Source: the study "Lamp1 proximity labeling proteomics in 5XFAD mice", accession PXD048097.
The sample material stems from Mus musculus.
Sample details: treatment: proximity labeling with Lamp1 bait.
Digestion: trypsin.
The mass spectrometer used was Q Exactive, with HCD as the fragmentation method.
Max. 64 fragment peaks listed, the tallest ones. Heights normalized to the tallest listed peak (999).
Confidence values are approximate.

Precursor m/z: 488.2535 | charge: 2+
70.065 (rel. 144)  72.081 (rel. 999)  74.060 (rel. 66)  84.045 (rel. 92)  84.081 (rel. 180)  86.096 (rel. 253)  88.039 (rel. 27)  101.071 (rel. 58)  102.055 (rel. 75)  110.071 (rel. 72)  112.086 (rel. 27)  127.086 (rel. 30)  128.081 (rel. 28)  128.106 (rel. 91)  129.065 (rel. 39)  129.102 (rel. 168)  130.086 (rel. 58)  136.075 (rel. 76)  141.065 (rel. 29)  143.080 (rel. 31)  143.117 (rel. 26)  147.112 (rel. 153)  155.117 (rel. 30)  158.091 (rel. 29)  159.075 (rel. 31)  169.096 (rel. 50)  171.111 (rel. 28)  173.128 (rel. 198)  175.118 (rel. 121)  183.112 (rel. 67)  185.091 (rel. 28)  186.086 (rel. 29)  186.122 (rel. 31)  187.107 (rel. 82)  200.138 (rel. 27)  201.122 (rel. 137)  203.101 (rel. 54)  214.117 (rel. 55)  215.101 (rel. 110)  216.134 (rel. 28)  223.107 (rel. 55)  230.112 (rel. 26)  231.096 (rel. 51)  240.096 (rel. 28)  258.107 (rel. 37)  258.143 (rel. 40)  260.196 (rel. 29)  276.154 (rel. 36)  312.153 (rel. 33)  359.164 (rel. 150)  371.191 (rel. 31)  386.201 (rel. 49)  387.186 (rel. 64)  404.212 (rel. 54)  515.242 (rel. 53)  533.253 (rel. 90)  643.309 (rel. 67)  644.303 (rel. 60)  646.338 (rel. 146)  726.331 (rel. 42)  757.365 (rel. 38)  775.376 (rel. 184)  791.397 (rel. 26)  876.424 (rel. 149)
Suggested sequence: VTELEQEK (confidence 99%)
Modified residues: none
Elemental formula: C41H70N10O17
Share of listed intensity explained: 68%
Cleavages seen: 7 of 7
Organism: Mus musculus
Order not shown by the fragments: none
Ion assignments: {"Imm-V": 72.081, "Imm-T": 74.060, "Imm-E-H2O": 84.045, "Imm-K-NH3": 84.081, "Imm-L/I": 86.096, "Imm-Q": 101.071, "Imm-E": 102.055, "y(1)-H2O": 129.102, "y(1)-NH3": 130.086, "y(1)": 147.112, "a(2)": 173.128, "b(2)-H2O": 183.112, "b(2)": 201.122, "int TE-CO": 203.101, "int EQ-CO": 230.112, "int TE": 231.096, "int EQ-H2O": 240.096, "int EQ": 258.107, "y(2)-H2O": 258.143, "y(2)": 276.154, "b(3)-H2O": 312.153, "int LEQ": 371.191, "y(3)-H2O": 386.201, "y(3)-NH3": 387.186, "y(3)": 404.212, "y(4)-H2O": 515.242, "y(4)": 533.253, "y(5)": 646.338, "y(6)-H2O": 757.365, "y(6)": 775.376, "y(7)": 876.424}